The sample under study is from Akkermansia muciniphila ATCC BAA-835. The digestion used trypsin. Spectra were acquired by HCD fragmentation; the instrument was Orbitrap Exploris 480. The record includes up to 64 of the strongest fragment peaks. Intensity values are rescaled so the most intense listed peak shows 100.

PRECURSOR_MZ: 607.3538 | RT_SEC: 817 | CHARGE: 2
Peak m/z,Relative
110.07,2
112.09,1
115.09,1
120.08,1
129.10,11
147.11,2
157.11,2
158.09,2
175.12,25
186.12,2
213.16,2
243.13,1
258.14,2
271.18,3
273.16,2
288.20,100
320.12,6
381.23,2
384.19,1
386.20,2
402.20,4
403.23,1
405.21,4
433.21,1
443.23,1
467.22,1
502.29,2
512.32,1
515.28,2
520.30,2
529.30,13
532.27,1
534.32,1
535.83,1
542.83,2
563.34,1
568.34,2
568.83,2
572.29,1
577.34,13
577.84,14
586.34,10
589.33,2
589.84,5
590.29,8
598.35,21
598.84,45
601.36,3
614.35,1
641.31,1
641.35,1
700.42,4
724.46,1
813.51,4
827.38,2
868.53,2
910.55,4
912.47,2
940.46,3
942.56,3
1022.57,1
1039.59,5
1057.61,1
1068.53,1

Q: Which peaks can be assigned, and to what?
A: y1 = 175.12; y8^2 = 542.83; b2 = 243.13; b4 = 512.32; b7 = 910.55; b8 = 1039.59; b8^2 = 520.30; y1-H2O = 157.11; y1-NH3 = 158.09; y8-NH3^2 = 534.32; b8-NH3 = 1022.57; prec-H2O^2 = 598.35; prec-NH3^2 = 598.84; immonium R-NH3 = 112.09

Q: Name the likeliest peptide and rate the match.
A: ELIREIRER
Match probability: 0.99

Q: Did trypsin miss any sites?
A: Yes; the enzyme missed 2, after R4 and R7.

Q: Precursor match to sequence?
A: Calculated m/z: 607.3542; error: -0.7 ppm.

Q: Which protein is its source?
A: GMP synthase (glutamine-hydrolyzing) (Amuc_0738, B2UQ39), residues 201 to 209.